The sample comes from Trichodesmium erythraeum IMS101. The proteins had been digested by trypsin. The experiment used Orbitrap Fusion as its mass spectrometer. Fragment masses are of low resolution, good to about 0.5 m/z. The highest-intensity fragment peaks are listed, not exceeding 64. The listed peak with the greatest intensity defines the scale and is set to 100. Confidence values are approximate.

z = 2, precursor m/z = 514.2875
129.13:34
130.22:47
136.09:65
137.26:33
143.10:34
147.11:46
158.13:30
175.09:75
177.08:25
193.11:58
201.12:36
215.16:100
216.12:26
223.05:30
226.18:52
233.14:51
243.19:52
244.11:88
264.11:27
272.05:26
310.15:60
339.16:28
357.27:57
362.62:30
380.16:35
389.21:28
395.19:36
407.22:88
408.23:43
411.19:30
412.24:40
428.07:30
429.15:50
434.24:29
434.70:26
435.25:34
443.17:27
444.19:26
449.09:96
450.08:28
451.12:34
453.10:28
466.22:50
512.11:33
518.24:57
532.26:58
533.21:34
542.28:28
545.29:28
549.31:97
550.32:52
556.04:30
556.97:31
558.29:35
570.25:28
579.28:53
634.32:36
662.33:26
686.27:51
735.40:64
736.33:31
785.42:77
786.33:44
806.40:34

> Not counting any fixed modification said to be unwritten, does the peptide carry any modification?
No, none.

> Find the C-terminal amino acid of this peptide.
Lysine [K].

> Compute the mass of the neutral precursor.
Take the m/z, subtract 1.00728, multiply what remains by 2, and you get 1026.560 Da.

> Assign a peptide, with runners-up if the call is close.
LEVEAELPK
Certainty: very high

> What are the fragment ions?
y1-H2O = 129.13, y1 = 147.11, a2 = 215.16, y2-H2O = 226.18, b2 = 243.19, y2 = 244.11, y3-H2O = 339.16, y3 = 357.27, b5 = 542.28, y6 = 686.27, y7 = 785.42, y7+i = 786.33

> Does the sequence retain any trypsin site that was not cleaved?
No site was missed.

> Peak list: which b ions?
b2 and b5.

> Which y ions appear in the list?
y1, y2, y3, y6 and y7.